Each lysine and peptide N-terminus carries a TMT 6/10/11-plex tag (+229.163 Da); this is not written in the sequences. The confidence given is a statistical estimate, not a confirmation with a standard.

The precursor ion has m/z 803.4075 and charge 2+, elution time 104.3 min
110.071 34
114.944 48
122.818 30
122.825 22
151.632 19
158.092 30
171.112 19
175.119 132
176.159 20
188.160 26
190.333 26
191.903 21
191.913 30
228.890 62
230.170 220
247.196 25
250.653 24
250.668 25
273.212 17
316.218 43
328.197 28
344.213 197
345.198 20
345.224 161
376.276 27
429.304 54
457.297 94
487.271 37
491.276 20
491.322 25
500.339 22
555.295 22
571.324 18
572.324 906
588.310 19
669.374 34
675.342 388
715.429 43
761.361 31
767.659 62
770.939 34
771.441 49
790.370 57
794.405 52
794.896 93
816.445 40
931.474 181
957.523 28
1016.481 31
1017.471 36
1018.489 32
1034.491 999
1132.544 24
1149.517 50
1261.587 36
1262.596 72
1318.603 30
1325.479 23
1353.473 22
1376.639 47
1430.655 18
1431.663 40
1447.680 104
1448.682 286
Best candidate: NLDPFN[Deamidated]SNEGIR, 99%
Modified residues: deamidation on N6
Elemental formula: C66[13C]4H109N18[15N]O24
Monoisotopic mass: 1604.7997 Da
Precursor error: +0.4 ppm
Bond coverage: 11 of 11
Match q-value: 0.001
Fragment assignments: 158.09 y1-NH3+; 171.11 int. GI; 175.12 y1+; 230.17 cleaved tag; 316.22 a1+; 328.20 y3-NH3+; 344.21 b1+; 345.22 y3+; 429.30 a2+; 457.30 b2+; 555.30 b3-NH3+; 572.32 b3+; 588.31 y5+; 669.37 b4+; 675.34 y6+; 790.37 y7+; 794.41 precursor-H2O++; 794.90 precursor-NH3++; 816.45 b5+; 931.47 b6+; 1016.48 y9-H2O+; 1017.47 y9-NH3+; 1034.49 y9+; 1132.54 b8+; 1149.52 y10+; 1261.59 b9+; 1262.60 y11+; 1318.60 b10+

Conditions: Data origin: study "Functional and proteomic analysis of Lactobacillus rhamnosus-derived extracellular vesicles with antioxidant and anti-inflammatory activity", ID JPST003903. Sample: Lacticaseibacillus rhamnosus. Sample details: strain: BS-Pro-8 (KCTC 15876BP); material: bacterial vesicles (extracellular vesicles and cell-derived vesicles, pooled); method: TMT 6-plex, nano-LC C18, Orbitrap Exploris 480; tmt channels: extracellular vesicles and cell-derived vesicles. Proteins were proteolysed with trypsin. Note that fragmentation was by HCD.